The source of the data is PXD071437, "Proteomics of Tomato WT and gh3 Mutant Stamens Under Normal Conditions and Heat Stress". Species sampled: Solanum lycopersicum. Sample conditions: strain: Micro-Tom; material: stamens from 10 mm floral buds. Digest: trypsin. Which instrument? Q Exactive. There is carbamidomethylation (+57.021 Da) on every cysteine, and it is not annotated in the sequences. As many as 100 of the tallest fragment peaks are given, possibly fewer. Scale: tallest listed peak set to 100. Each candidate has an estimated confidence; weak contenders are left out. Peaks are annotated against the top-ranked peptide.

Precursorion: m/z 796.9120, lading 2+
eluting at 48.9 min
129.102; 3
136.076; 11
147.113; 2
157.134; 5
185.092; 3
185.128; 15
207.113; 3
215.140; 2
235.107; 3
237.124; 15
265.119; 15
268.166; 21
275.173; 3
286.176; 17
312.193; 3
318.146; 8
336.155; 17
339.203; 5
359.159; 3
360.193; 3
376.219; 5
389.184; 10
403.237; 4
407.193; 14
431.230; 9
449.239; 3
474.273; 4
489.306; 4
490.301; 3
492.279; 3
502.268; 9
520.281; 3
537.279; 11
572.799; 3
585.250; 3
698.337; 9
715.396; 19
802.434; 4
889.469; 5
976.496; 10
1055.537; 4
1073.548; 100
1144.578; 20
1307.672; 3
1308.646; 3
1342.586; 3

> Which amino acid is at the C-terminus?
K (lysine).

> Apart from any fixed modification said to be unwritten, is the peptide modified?
None.

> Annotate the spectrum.
y10 1073.548
b3-H2O 268.166
y11 1144.578
y6 715.396
int. TYA 336.155
b3 286.176
int. TY 265.119
b2 185.128
int. TY-CO 237.124
imm Y 136.076
y10++ 537.279
y9 976.496
b4-H2O 431.230
b5-H2O 502.268
int. TYA-H2O 318.146
y8 889.469
a2 157.134
y3 376.219
y7 802.434
y10-H2O 1055.537
y4 489.306
b4 449.239
y11++ 572.799
y1-H2O 129.102
int. PSSS 359.159
y12 1307.672
a5 492.279
int. YA-CO 207.113
int. YA 235.107
y2 275.173
int. PSSSPE 585.250
b5 520.281
int. PS 185.092
y1 147.113
int. LT 215.140

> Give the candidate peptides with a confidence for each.
ALTYAPSSSPEITQK - 0.99

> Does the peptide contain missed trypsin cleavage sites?
Zero missed sites.

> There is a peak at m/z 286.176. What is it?
The ion b3 gives the peak at m/z 286.176; it corresponds to the first 3 residues (ALT), charge 1+.

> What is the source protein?
SH3 domain-containing protein (LOC101261231, A0A3Q7HC82), residues 218 to 232.